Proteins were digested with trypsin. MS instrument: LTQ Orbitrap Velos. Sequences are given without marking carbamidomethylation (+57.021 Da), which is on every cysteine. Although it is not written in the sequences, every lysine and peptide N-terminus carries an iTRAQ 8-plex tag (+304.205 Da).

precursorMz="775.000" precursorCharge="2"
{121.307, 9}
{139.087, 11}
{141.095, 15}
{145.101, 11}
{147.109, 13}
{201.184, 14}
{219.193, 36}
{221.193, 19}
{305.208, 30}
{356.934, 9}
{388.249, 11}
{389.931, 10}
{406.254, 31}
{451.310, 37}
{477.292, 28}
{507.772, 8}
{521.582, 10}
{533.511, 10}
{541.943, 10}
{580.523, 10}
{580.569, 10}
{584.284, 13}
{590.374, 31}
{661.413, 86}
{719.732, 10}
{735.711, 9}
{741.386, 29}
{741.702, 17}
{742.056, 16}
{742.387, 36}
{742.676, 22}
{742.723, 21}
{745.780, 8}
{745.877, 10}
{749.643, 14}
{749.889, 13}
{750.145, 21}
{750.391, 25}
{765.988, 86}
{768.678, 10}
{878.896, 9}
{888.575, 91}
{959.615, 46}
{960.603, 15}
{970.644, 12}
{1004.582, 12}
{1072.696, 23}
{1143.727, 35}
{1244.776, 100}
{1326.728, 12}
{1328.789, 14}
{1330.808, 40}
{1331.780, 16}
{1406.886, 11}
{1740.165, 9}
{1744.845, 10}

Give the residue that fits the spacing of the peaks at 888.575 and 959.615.
Subtraction gives 71.040, which matches the residue mass of alanine (A) (71.037).

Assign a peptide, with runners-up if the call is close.
TALAPVIQK
Confidence in the match: 0.99

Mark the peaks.
y_1: 451.31
y_5: 888.58
y_6: 959.62
y_7: 1072.70
y_8: 1143.73
b_1: 406.25
b_2: 477.29
b_3: 590.37
b_4: 661.41
p-H2O++: 765.99
tag ion: 305.21